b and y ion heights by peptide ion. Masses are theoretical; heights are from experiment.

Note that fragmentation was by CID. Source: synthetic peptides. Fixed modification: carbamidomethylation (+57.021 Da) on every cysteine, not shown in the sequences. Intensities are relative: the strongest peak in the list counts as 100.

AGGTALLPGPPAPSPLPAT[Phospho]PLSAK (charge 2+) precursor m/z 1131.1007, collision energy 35
	358.172  1 b5+
	471.256  5 b6+
	515.319  16 y5+
	584.340  16 b7+
	629.826  1 y12++
	665.344  1 y13++
	681.393  3 b8+
	696.333  3 y6+
	713.871  5 y14++
	738.414  5 b9+
	762.397  8 y15++
	767.370  3 y7+
	790.908  16 y16++
	835.467  3 b10+
	839.434  33 y17++
	864.423  21 y8+
	895.976  20 y18++
	932.520  3 b11+
	952.518  26 y19++
	977.507  4 y9+
	988.037  4 y20++
	1003.557  13 b12+
	1038.561  3 y21++
	1067.071  14 y22++
	1074.559  9 y10+
	1095.582  4 y23++
	1100.610  5 b13+
	1161.592  1 y11+
	1187.642  4 b14+
	1258.644  21 y12+
	1284.695  1 b15+
	1329.681  3 y13+
	1397.779  17 b16+
	1426.734  6 y14+
	1523.787  13 y15+
	1565.869  4 b18+
	1580.808  18 y16+
	1677.861  100 y17+
	1790.945  3 y18+
	1904.029  1 y19+
	1957.019  1 b21+

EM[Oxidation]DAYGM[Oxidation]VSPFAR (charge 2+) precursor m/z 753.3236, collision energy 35
	246.156  3 y2+
	277.085  2 b2+
	392.112  1 b3+
	393.224  2 y3+
	440.721  1 y8++
	463.149  3 b4+
	490.277  92 y4+
	522.253  3 y9++
	577.309  98 y5+
	615.285  3 y11++
	626.213  12 b5+
	676.378  27 y6+
	683.234  2 b6+
	688.802  2 y12++
	823.413  14 y7+
	830.270  4 b7+
	880.435  100 y8+
	929.338  17 b8+
	1016.370  16 b9+
	1043.498  42 y9+
	1114.535  6 y10+
	1229.562  11 y11+
	1260.491  2 b11+
	1331.528  4 b12+

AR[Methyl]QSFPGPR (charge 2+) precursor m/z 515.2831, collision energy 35
	175.119  8 y1+
	213.627  5 y4++
	242.161  9 b2+
	272.172  6 y2+
	287.161  2 y5++
	302.664  4 b5++
	329.193  8 y3+
	330.677  1 y6++
	351.190  1 b6++
	370.220  17 b3+
	379.701  2 b7++
	394.706  3 y7++
	426.246  59 y4+
	428.227  5 b8++
	457.252  19 b4+
	479.764  10 y8++
	573.314  21 y5+
	604.320  100 b5+
	660.346  46 y6+
	701.373  7 b6+
	758.394  51 b7+
	788.405  90 y7+
	855.447  13 b8+

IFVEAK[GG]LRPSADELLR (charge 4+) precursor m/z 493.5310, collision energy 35
	175.119  3 y1+
	201.147  3 y3++
	261.160  14 b2+
	288.203  25 y2+
	323.182  4 y5++
	357.882  1 b8+++
	360.228  2 b3+
	401.287  26 y3+
	402.217  5 y7++
	442.922  5 b11+++
	450.743  4 y8++
	458.269  1 b7++
	471.272  5 y11+++
	481.265  20 b12+++
	524.279  19 b13+++
	528.793  5 y9++
	530.330  11 y4+
	536.319  4 b8++
	537.965  2 y13+++
	560.308  1 b5+
	561.974  6 b14+++
	570.988  100 y14+++
	585.336  14 y10++
	620.011  36 y15+++
	628.362  1 b10++
	645.357  4 y5+
	663.880  10 b11++
	706.404  1 y11++
	721.394  13 b12++
	741.923  8 y12++
	785.915  12 b13++
	806.444  5 y13++
	842.457  3 b14++
	900.479  3 y8+
	1071.631  1 b8+

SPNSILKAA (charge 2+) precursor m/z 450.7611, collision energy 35
	161.092  27 y2+
	185.092  26 b2+
	201.639  8 y4++
	289.187  46 y3+
	299.135  6 b3+
	301.697  1 y6++
	358.719  18 y7++
	370.719  12 b7++
	386.167  23 b4+
	402.271  95 y4+
	406.237  100 b8++
	407.245  93 y8++
	499.251  28 b5+
	515.355  48 y5+
	602.387  51 y6+
	612.335  50 b6+
	716.430  52 y7+
	740.430  44 b7+
	811.467  17 b8+
	813.483  2 y8+